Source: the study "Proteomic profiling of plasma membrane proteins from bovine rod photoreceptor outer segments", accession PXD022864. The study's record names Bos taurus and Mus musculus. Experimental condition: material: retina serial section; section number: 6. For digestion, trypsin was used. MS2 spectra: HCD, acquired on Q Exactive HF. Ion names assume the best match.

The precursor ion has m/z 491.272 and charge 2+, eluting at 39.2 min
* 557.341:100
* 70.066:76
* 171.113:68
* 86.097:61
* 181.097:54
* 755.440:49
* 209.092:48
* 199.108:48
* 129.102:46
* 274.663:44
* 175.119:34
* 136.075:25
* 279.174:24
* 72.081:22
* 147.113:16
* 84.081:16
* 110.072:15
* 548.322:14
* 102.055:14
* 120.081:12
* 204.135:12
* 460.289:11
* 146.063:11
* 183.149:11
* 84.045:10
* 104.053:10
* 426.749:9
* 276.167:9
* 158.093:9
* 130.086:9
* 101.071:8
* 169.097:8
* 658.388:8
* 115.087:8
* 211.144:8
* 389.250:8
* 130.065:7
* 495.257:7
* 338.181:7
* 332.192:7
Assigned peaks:
557.341 y5+
70.066 Imm-P
86.097 Imm-L/I
755.440 y7+
209.092 b2-H2O+
199.108 a2+
175.119 y1+
279.174 y5++
102.055 a1+
460.289 y4+
84.045 Imm-E-H2O
426.749 y8++
276.167 y2+
158.093 y1-NH3+
169.097 int(PA)
658.388 y6+
389.250 y3+
Matches:
#1 EPPTPALTR - very high
Calculated mass: 980.5291 Da
Intensity explained: 55%
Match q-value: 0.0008
Measured neutral mass: 980.529 Da
Residues whose order the peaks leave open: none